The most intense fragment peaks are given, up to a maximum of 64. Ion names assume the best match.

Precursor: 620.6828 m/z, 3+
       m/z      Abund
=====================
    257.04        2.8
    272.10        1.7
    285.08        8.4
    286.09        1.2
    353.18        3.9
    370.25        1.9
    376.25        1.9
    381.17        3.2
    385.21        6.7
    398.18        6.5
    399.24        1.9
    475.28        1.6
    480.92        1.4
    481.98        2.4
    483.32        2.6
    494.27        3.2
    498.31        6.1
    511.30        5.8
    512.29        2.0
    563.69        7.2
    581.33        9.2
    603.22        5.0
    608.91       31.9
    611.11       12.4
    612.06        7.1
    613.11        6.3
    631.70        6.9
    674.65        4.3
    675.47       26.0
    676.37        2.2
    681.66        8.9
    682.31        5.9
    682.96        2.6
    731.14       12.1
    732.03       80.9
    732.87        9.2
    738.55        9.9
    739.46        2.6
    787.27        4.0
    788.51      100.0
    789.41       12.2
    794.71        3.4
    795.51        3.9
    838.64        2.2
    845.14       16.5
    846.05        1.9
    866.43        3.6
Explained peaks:
y2 272.10
y3 385.21
y4 498.31
y11++ 675.47
y12++ 732.03
y13++ 788.51
y14++ 845.14
b3 285.08
b4 398.18
b5 511.30
b12++ 681.66
b13++ 738.55
b15++ 838.64
b4-NH3 381.17
b5-NH3 494.27
a3 257.04
a5 483.32
y9++ or b6-NH3 581.33
b4 isotope 399.24
b5 isotope 512.29
Leading candidate: GNIIISTPEK(+8)WDILSR(+10), 99%
Mods: a heavy SILAC label on K10 and a heavy SILAC label on R16 | Formula: C71[13C]12H136N16[15N]6O25 | Theoretical neutral mass: 1859.0272 Da | Precursor error: -0.3 ppm | Bond coverage: 8 of 15 | Protein: U5 small nuclear ribonucleoprotein 200 kDa helicase (SNRNP200, O75643) | Location: 1422-1437 | Protein's organism: Homo sapiens | Residues the ladder does not order: G1-N2, S6-D12

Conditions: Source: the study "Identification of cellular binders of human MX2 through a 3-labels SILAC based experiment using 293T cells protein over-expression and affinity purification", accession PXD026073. Organism: Homo sapiens. SILAC-labelled 293T cells transfected with tagged constructs; streptavidin affinity purification; pooled samples on SDS-PAGE, in-gel trypsin digestion; nanoLC C18 reversed phase, Orbitrap Velos Pro, data-dependent Top20 CID. Sample details: strain: 293T; material: cell lysate; extract: streptavidin affinity purification. The protease here was trypsin. The peptides were measured on LTQ Orbitrap Velos. Fragment tolerance: 0.5 m/z.